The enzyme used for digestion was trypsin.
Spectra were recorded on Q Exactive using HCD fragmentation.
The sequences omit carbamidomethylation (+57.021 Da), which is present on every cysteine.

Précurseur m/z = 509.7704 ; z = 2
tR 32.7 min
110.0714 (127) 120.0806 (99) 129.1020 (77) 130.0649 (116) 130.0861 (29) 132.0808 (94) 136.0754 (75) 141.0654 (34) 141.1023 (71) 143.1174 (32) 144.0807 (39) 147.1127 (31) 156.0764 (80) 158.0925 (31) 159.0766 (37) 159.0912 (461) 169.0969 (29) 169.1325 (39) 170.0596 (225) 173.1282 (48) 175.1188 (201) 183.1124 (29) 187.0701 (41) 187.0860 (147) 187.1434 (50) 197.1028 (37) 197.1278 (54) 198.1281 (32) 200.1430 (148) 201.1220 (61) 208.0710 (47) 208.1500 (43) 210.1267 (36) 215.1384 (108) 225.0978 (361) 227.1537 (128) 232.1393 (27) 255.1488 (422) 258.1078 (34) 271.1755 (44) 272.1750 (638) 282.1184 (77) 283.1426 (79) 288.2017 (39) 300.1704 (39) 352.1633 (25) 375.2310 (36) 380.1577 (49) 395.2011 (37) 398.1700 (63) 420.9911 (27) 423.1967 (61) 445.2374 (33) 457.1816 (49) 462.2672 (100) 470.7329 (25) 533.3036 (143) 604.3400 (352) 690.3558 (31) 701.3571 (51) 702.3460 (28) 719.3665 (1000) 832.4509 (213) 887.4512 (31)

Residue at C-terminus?
R = arginine.

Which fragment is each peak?
y1+ (175.1188), y2+ (288.2017), y3+ (375.2310), y4+ (462.2672), y5+ (533.3036), y6+ (604.3400), y7+ (719.3665), y8+ (832.4509), b2+ (300.1704), y1-NH3+ (158.0925), y2-NH3+ (271.1755), y4-NH3+ (445.2374), y7-H2O+ (701.3571), y7-NH3+ (702.3460), a2+ (272.1750), internal-AS-H2O (141.0654), internal-AS (159.0766), internal-SL-CO (173.1282), internal-SL-H2O (183.1124), internal-DA (187.0701), internal-SL (201.1220), internal-DAA (258.1078), W immonium (159.0912)

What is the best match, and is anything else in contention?
WIDAASSLR (prob. 0.99)

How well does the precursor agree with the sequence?
The mass error is +1.9 ppm, as the calculated m/z is 509.7694.

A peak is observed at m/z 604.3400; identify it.
m/z 604.3400 is labelled y6+, which refers to the last 6 residues (AASSLR), charge 1+.

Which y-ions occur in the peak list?
y1, y2, y3, y4, y5, y6, y7 and y8.

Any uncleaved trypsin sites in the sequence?
No, none.